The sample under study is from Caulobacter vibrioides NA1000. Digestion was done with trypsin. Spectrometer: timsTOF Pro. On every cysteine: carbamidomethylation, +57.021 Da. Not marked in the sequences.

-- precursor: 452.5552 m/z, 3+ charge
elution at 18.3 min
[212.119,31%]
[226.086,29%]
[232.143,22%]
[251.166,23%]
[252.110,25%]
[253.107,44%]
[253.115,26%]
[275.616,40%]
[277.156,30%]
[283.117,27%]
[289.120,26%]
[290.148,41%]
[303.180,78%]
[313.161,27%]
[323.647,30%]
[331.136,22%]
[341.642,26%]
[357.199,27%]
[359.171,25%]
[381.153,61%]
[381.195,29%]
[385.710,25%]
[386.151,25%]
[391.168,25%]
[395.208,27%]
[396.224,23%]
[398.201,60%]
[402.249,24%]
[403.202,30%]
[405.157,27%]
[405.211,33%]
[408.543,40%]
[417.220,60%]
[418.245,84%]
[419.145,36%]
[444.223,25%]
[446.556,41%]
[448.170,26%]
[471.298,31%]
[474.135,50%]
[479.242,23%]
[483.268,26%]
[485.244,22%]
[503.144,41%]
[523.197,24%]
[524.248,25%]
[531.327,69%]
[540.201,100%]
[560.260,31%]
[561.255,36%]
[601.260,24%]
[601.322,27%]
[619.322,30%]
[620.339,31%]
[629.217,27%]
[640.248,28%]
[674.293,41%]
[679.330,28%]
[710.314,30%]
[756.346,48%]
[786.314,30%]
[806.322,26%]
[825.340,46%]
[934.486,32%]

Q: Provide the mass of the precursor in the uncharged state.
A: M = (m/z − 1.00728) × 3 = 1354.644 Da.

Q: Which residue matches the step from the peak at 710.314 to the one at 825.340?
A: Gap of 115.026 observed, consistent with residue mass 115.027 for aspartate (D).

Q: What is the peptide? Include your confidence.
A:
#1 DGLHTADDLKDR, 0.99

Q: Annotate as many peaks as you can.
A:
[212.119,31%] unassigned
[226.086,29%] unassigned
[232.143,22%] unassigned
[251.166,23%] unassigned
[252.110,25%] unassigned
[253.107,44%] unassigned
[253.115,26%] unassigned
[275.616,40%] unassigned
[277.156,30%] unassigned
[283.117,27%] unassigned
[289.120,26%] unassigned
[290.148,41%] y2+
[303.180,78%] unassigned
[313.161,27%] unassigned
[323.647,30%] unassigned
[331.136,22%] unassigned
[341.642,26%] unassigned
[357.199,27%] unassigned
[359.171,25%] unassigned
[381.153,61%] unassigned
[381.195,29%] y6++
[385.710,25%] unassigned
[386.151,25%] unassigned
[391.168,25%] unassigned
[395.208,27%] y10+++
[396.224,23%] unassigned
[398.201,60%] unassigned
[402.249,24%] unassigned
[403.202,30%] unassigned
[405.157,27%] unassigned
[405.211,33%] unassigned
[408.543,40%] unassigned
[417.220,60%] unassigned
[418.245,84%] y3+
[419.145,36%] unassigned
[444.223,25%] unassigned
[446.556,41%] prec-H2O+++
[448.170,26%] unassigned
[471.298,31%] unassigned
[474.135,50%] unassigned
[479.242,23%] unassigned
[483.268,26%] unassigned
[485.244,22%] unassigned
[503.144,41%] unassigned
[523.197,24%] unassigned
[524.248,25%] b5+
[531.327,69%] y4+
[540.201,100%] unassigned
[560.260,31%] unassigned
[561.255,36%] unassigned
[601.260,24%] unassigned
[601.322,27%] unassigned
[619.322,30%] unassigned
[620.339,31%] unassigned
[629.217,27%] unassigned
[640.248,28%] unassigned
[674.293,41%] unassigned
[679.330,28%] unassigned
[710.314,30%] b7+
[756.346,48%] unassigned
[786.314,30%] unassigned
[806.322,26%] unassigned
[825.340,46%] b8+
[934.486,32%] unassigned